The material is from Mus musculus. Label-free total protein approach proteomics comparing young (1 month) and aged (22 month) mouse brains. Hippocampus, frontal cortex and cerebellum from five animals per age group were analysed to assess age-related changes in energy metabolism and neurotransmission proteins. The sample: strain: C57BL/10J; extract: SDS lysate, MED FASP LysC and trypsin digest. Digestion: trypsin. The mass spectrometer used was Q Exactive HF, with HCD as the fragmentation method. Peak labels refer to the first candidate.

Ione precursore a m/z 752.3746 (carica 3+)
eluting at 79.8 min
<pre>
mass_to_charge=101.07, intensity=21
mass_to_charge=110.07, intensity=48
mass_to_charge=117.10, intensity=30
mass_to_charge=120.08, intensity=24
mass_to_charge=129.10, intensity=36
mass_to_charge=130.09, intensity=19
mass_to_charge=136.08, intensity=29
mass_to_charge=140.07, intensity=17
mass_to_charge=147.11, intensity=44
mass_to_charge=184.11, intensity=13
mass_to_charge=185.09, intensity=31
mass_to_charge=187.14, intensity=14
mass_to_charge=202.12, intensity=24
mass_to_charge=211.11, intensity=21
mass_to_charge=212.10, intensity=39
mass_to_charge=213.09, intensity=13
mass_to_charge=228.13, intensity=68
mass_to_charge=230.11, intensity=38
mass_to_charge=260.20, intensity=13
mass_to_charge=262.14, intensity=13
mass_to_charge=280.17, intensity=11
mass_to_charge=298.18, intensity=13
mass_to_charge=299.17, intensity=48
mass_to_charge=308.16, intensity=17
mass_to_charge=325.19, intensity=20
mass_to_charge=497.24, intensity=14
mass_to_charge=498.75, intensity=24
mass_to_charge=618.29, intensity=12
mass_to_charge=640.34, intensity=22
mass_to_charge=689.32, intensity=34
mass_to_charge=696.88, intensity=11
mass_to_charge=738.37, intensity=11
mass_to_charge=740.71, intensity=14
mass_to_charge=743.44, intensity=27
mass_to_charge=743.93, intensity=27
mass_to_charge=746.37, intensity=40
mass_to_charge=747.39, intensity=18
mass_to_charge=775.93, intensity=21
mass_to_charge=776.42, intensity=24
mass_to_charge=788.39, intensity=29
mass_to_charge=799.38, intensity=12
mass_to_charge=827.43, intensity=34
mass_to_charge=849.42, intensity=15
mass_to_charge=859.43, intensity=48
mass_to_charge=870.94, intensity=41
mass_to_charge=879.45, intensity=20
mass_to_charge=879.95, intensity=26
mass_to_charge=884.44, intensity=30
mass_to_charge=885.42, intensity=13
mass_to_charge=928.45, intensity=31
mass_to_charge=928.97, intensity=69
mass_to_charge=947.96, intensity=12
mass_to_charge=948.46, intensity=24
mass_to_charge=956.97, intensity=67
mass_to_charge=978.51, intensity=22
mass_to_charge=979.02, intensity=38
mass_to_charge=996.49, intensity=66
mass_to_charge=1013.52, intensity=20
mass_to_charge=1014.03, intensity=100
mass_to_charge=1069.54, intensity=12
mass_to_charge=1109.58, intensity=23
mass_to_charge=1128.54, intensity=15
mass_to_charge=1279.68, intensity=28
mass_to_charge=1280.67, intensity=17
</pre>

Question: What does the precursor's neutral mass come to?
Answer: By the relation M = (m/z − 1.00728) × 3, M is 2254.102 Da.

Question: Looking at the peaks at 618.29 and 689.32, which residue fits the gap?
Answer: For a gap of 71.03, the match is alanine (A), with residue mass 71.04.

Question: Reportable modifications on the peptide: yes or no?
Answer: Yep: deamidation on N5.

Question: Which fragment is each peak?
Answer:
mz,ion
147.11,y_1 +K
262.14,y_2 +D
618.29,y_5 +NNQ
689.32,y_6 +A
788.39,y_7 +V
859.43,y_8 +A
996.49,y_9 +H
498.75,y_9++
1109.58,y_10 +I
1279.68,y_12 +GL
640.34,y_12++
696.88,y_13++ +I
775.93,y_15++ +GT
827.43,y_16++ +C
870.94,y_17++ +S
928.45,y_18++ +N(deam)
956.97,y_19++ +G
1013.52,y_20++ +I
230.11,b_2 +QT
129.10,y_1-H2O
130.09,y_1-NH3
947.96,y_19-H2O++
212.10,b_2-H2O
213.09,b_2-NH3
325.19,b_3-H2O
497.24,b_5-H2O
1128.54,b_12-H2O
101.07,a_1
202.12,a_2
746.37,precursor-H2O+++
110.07,Imm-H
948.46,y_19-H2O++ isotope

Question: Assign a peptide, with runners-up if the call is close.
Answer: QTIGN(deam)SCGTIGLIHAVANNQDK
Certainty: very strong
Next best: none